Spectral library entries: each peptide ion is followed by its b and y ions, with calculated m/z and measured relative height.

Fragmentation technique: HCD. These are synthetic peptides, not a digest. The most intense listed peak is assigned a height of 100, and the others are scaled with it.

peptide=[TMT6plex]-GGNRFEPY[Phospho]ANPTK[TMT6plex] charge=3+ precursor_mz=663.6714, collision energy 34
287.692 <4> = y3++
307.682 <8> = b4++
376.276 <4> = y1
381.216 <4> = b5++
445.738 <100> = b6++
477.323 <2> = y2
550.273 <3> = y7++
574.376 <7> = y3
615.779 <1> = b8++
708.319 <3> = b10++

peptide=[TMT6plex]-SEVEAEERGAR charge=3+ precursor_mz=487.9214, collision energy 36
175.119 <62> = y1
230.143 <19> = y4++
294.664 <100> = y5++
303.178 <17> = y3
317.202 <10> = b1
394.704 <70> = y7++
446.245 <57> = b2
508.760 <27> = y9++
545.313 <65> = b3
573.281 <18> = y10++
644.323 <20> = b10++
674.356 <82> = b4
745.393 <34> = b5
874.436 <39> = b6
917.444 <11> = y8

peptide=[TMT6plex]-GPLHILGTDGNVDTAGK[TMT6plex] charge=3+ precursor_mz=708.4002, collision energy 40
287.192 <5> = b1
317.697 <100> = b4++
374.239 <25> = b5++
376.276 <10> = y1
384.244 <2> = b2
430.781 <6> = b6++
433.297 <35> = y2
459.292 <4> = b7++
497.328 <64> = b3
504.334 <23> = y3
509.816 <2> = b8++
567.329 <6> = b9++
595.840 <3> = b10++
605.382 <25> = y4
634.387 <42> = b4
652.862 <4> = b11++
702.396 <4> = b12++
720.409 <25> = y5
747.471 <12> = b5
819.477 <5> = y6
860.556 <5> = b6
917.577 <1> = b7
933.520 <1> = y7
990.542 <3> = y8
1105.569 <1> = y9
1263.638 <2> = y11

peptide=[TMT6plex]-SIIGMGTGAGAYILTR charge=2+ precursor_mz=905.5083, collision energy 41
175.119 <44> = y1
276.167 <9> = y2
317.202 <100> = b1
389.251 <8> = y3
430.286 <59> = b2
502.335 <5> = y4
543.370 <24> = b3
600.392 <35> = b4
665.398 <5> = y5
731.432 <16> = b5
736.435 <3> = y6
788.454 <12> = b6
793.457 <5> = y7
889.501 <6> = b7
921.515 <8> = y9
946.523 <8> = b8
1017.560 <7> = b9
1022.563 <4> = y10
1074.582 <12> = b10
1079.584 <13> = y11
1145.619 <14> = b11
1210.625 <7> = y12
1267.646 <24> = y13
1308.682 <5> = b12
1380.730 <13> = y14
1493.814 <5> = y15